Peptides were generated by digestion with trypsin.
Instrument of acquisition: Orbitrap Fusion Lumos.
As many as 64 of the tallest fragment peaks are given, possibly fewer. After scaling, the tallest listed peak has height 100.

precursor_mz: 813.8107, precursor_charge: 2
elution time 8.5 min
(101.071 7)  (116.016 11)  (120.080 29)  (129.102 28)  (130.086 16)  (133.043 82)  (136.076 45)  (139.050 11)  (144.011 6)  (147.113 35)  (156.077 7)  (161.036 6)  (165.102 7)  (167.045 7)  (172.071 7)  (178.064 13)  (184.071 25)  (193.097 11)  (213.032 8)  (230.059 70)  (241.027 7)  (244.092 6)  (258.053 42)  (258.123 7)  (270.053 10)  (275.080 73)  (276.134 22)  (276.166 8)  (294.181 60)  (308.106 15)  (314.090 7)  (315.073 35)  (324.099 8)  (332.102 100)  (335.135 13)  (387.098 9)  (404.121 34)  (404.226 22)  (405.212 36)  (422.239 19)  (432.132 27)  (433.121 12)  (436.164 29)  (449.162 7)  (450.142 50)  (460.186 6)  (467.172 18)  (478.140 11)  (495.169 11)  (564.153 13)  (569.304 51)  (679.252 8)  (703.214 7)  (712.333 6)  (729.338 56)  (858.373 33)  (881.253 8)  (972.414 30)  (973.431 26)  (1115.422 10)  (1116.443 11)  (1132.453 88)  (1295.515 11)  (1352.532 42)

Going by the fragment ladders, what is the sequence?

For precursor m/z 813.8107 and charge 2+: neutral mass 1625.607 Da.

Reading the y ions from the C-terminus, with water plus a proton (19.018) as the start:
y1 147.113: +128.095 = K
y2 294.181: +147.068 = F
y3 422.239: +128.058 = Q
y4 569.304: +147.065 = F
y5 729.338: +160.034 = C(+57.02)
y6 858.373: +129.035 = E
y7 972.414: +114.041 = N
y8 1132.453: +160.039 = C(+57.02)
y9 1295.515: +163.062 = Y
y10 1352.532: +57.017 = G
MH+ - last y ion: 274.08 = a gap, perhaps C(+57.02) + N

Start at 1.007 (a proton) and follow the b series from the N-terminus:
b2 275.080: +274.073 = a gap, perhaps C(+57.02) + N
b3 332.102: +57.022 = G
b4 495.169: +163.067 = Y

Together the steps give [274.073 Da]GYC[Carbamidomethyl]NEC[Carbamidomethyl]FQFK, with each open stretch written as its mass.

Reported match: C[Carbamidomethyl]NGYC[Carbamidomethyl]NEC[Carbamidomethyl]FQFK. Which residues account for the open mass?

C[Carbamidomethyl]N accounts for the 274.073 gap (calc. 274.074).
The peptide's calculated mass is 1625.606 Da.

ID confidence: 99%
Ion assignments: 101.07 [imm Q], 120.08 [imm F], 129.10 [y1-18], 130.09 [y1-17], 133.04 [a1], 136.08 [imm Y], 147.11 [y1], 172.07 [internal-NG], 244.09 [internal-NE], 258.05 [b2-17], 275.08 [b2], 276.13 [internal-FQ], 294.18 [y2], 308.11 [internal-C[Carbamidomethyl]F], 314.09 [b3-18], 315.07 [b3-17], 324.10 [internal-YC[Carbamidomethyl]], 332.10 [b3], 335.14 [internal-NGY], 404.12 [internal-C[Carbamidomethyl]NE], 404.23 [y3-18], 405.21 [y3-17], 422.24 [y3], 436.16 [internal-C[Carbamidomethyl]FQ], 467.17 [a4], 478.14 [b4-17], 495.17 [b4], 564.15 [internal-C[Carbamidomethyl]NEC[Carbamidomethyl]], 569.30 [y4], 729.34 [y5], 858.37 [y6], 881.25 [b7-17], 972.41 [y7], 1115.42 [y8-17], 1132.45 [y8], 1295.52 [y9], 1352.53 [y10]